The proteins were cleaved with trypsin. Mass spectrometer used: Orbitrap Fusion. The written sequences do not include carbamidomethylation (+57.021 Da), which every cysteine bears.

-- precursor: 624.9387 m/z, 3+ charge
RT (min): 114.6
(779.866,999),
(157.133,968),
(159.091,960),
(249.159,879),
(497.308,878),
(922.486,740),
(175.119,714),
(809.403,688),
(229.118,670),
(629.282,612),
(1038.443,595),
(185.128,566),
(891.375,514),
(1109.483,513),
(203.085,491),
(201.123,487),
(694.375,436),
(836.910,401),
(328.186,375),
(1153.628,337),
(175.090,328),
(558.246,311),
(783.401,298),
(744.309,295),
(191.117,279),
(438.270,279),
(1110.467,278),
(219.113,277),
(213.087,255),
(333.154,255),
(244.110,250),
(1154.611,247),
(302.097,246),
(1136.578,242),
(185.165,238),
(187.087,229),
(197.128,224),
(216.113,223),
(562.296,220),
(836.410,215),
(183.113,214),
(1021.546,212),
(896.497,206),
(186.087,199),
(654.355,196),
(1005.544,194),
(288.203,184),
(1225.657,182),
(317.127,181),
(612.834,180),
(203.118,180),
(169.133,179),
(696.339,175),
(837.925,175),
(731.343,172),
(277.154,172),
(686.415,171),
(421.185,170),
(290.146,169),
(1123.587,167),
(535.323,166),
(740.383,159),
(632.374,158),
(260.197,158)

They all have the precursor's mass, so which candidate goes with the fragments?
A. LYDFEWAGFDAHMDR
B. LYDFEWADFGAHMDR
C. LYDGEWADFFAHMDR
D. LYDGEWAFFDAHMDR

D, namely LYDGEWAFFDAHMDR. Matched ions (b and y): 8 for A, 6 for B, 8 for C and 10 for D.

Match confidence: 0.99
Annotated peaks:
159.09	immonium W
249.16	a2+
175.12	y1+
629.28	y5+
1038.44	y8+
891.38	y7+
1109.48	y9+
558.25	y4+
744.31	y6+
302.10	internal-DGE
277.15	b2+
421.19	y3+
290.15	y2+
Further peaks fit a co-eluting peptide: LDVLDGFETLK [z=2] - b2+ 229.12, y2+ 260.20, b3+ 328.19, y6+ 694.38, y7+ 809.40, y8+ 922.49, y10+ 1136.58